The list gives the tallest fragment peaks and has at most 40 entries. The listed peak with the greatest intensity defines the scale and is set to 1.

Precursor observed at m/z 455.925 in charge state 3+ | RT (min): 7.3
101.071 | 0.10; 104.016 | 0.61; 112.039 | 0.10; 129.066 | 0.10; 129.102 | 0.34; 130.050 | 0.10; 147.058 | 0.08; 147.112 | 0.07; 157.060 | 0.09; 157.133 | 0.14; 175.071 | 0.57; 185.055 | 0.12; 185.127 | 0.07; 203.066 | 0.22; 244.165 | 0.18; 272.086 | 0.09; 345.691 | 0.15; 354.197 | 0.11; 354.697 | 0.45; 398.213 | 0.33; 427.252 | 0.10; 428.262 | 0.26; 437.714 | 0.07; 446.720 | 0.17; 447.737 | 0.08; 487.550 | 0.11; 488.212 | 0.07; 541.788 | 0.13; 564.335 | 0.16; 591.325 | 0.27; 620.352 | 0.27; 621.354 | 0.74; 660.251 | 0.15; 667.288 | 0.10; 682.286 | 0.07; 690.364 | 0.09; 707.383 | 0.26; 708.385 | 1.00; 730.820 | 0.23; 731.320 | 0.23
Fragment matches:
mz,ion
147.112,y_1
427.252,y_7^2
541.788,y_9^2
591.325,y_10^2
185.127,b_2
129.102,y_1-H2O
157.133,a_2
Sequences that fit: {"ALVNDHGERVKK": "90%"}
Modifications: none; Backbone bonds with an ion: 4 of 11; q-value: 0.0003; From protein: Translation initiation factor IF-2 (infB, B2UQQ3); Location: 402-413; Precursor neutral mass: 1364.753 Da

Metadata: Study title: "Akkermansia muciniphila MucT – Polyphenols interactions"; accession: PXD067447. Species: Akkermansia muciniphila ATCC BAA-835. Sample conditions: strain: MucT (ATCC BAA-835); material: cells; medium: basal medium; treatment: vehicle control; time: 12 h. Digestion of the proteins employed trypsin. MS instrument: Orbitrap Exploris 480 | fragmentation: HCD.